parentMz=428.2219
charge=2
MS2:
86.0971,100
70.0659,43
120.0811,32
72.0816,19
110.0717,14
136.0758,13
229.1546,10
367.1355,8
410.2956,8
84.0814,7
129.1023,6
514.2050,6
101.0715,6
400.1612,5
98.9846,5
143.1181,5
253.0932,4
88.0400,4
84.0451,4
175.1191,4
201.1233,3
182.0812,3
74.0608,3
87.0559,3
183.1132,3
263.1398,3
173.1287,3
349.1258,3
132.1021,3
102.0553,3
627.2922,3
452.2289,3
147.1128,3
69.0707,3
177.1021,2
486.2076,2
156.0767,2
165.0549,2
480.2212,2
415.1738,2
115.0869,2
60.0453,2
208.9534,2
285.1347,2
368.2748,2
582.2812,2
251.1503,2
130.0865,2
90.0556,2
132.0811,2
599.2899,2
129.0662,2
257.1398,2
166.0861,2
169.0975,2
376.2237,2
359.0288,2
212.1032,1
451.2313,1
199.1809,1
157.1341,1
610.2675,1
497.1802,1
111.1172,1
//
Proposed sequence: none found
Neutral mass: 854.429 Da

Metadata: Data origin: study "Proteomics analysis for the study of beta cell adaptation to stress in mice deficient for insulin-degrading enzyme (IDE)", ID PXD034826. organism=Mus musculus. Sample conditions: strain: NOD; material: pancreatic islets. Proteins were subjected to digestion with trypsin. MS instrument: timsTOF. Multiply charged fragments may be listed at their singly charged m/z, since the data were charge-deconvoluted.